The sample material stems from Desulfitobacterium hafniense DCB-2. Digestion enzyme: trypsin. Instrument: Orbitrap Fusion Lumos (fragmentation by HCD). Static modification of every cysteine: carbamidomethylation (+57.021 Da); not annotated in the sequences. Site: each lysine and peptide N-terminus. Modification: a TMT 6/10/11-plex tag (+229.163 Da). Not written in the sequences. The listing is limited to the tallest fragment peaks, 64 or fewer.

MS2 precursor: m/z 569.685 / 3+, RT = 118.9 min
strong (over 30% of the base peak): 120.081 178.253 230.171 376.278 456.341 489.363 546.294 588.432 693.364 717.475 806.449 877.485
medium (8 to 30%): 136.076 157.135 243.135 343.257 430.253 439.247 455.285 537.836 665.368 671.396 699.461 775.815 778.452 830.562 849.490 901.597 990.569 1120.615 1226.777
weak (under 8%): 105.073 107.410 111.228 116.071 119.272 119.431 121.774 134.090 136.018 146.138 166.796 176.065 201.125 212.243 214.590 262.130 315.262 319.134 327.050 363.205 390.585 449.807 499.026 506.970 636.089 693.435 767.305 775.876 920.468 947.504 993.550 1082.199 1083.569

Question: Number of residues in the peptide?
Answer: Number of residues: 11.

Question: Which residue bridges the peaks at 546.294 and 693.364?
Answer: Delta = 147.070; match: phenylalanine (F) (residue mass 147.068).

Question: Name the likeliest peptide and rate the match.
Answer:
#1 VGCFIAIEVLK (prob. 99%)

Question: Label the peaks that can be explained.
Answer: 376.28 y1+, 489.36 y2+, 588.43 y3+, 717.48 y4+, 830.56 y5+, 901.60 y6+, 546.29 b3+, 693.36 b4+, 806.45 b5+, 877.49 b6+, 990.57 b7+, 699.46 y4-H2O+, 665.37 a4+, 778.45 a5+, 849.49 a6+, 243.14 internal-IE, 120.08 imm(F), 230.17 whole tag

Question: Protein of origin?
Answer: Peptidase M42 family protein (Dhaf_2766, B8FX71), residues 173 to 183.

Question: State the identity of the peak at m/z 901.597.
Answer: The annotation at m/z 901.597 is y6+, which stands for the last 6 residues (AIEVLK), charge 1+.